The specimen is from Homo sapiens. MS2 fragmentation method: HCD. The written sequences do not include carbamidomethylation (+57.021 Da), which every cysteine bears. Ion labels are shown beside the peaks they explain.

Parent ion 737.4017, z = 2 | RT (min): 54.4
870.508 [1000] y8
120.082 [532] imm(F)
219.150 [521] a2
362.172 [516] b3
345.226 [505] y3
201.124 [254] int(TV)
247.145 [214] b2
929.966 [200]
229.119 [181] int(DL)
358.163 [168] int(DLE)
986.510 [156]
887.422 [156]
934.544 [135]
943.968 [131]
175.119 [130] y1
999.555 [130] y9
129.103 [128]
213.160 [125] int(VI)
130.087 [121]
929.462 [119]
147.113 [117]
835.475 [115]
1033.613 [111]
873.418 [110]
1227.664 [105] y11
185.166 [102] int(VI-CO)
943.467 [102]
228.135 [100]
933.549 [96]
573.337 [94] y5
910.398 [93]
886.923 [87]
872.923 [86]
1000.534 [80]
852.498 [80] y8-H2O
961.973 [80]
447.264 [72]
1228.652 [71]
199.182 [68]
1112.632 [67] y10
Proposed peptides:
1. FVDLEPTVIDGIR	secure, 99%
Calculated monoisotopic mass: 1472.7875 Da | Precursor error: +0.9 ppm | Share of listed intensity explained: 65% | Bonds covered: 7 of 12 | Species: Homo sapiens | Observed mass: 1472.789 Da | Residues whose order the peaks leave open: F1-V2, P6-V8, I9-D10, G11-I12